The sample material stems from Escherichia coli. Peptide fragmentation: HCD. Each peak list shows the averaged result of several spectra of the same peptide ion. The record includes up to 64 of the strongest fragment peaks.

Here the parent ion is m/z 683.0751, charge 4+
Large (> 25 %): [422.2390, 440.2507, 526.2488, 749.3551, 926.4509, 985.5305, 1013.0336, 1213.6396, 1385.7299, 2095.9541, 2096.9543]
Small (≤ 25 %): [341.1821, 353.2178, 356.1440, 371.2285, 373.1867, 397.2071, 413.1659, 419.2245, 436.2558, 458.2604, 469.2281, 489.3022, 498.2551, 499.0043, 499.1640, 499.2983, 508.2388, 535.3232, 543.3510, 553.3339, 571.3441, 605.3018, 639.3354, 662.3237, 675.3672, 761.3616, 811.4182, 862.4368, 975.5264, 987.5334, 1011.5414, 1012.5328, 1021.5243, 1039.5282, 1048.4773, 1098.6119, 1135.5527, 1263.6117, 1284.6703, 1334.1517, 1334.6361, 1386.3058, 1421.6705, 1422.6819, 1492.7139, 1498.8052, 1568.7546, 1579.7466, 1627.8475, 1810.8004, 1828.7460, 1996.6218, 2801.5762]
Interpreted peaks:
- 419.22: y4
- 605.30: y5 +W
- 662.32: y6 +G
- 749.36: y7 +S
- 862.44: y8 +I
- 975.53: y9 +L
- 1135.55: y10 +C[Carbamidomethyl]
- 371.23: b4
- 458.26: b5 +S
- 571.34: b6 +L
- 1284.67: b14
- 353.22: b4-18
- 440.25: b5-18
- 553.33: b6-18
- 543.35: a6
Candidate peptides:
* VATVSLPRSCAAAGT[Phospho]EC[Carbamidomethyl]LISGWGNTK (about even, 55%)
* VATVSLPRS[Phospho]CAAAGTEC[Carbamidomethyl]LISGWGNTK (less likely, 35%)
Same sequence; the site is what is uncertain.